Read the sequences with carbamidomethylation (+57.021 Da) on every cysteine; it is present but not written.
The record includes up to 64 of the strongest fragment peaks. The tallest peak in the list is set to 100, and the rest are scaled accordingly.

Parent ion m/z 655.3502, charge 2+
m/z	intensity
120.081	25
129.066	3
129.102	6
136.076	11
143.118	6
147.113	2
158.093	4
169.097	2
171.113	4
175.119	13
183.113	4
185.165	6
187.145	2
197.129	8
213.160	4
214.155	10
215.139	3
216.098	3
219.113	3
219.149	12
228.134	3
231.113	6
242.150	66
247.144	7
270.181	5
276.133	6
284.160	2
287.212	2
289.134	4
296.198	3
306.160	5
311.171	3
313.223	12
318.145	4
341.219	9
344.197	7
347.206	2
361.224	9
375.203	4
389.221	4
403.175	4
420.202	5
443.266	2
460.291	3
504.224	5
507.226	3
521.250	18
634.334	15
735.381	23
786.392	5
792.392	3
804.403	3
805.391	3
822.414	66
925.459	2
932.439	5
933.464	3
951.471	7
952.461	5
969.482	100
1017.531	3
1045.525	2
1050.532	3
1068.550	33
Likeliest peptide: AGIVFSTITNMR - 99%
Chemical formula: C57H96N16O17S
Monoisotopic mass: 1308.6860 Da
Precursor error: -0.1 ppm
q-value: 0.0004
Measured neutral mass: 1308.686 Da
Stretches of unproven order: A1-G2
Explained peaks: 120.08: F immonium | 129.07: b2 | 143.12: GI-CO internal | 158.09: y1-NH3 | 171.11: GI internal | 175.12: y1 | 185.17: IV-CO internal | 187.15: TI-CO internal | 197.13: TI-H2O internal | 213.16: IV internal | 214.16: a3 | 215.14: TI internal | 216.10: TN internal | 219.15: VF-CO internal | 242.15: b3 | 247.14: VF internal | 270.18: GIV internal | 289.13: y2-NH3 | 306.16: y2 | 313.22: a4 | 341.22: b4 | 403.18: y3-NH3 | 420.20: y3 | 504.22: y4-NH3 | 521.25: y4 | 634.33: y5 | 735.38: y6 | 804.40: y7-H2O | 805.39: y7-NH3 | 822.41: y7 | 951.47: y8-H2O | 952.46: y8-NH3 | 969.48: y8 | 1050.53: y9-H2O | 1068.55: y9

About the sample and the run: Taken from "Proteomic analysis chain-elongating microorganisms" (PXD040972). Sample details: organism: Clostridium kluyveri-dominated enrichment culture; material: cell pellet; medium: mineral medium. The protease used was trypsin. How were the spectra acquired? On Q Exactive, using HCD.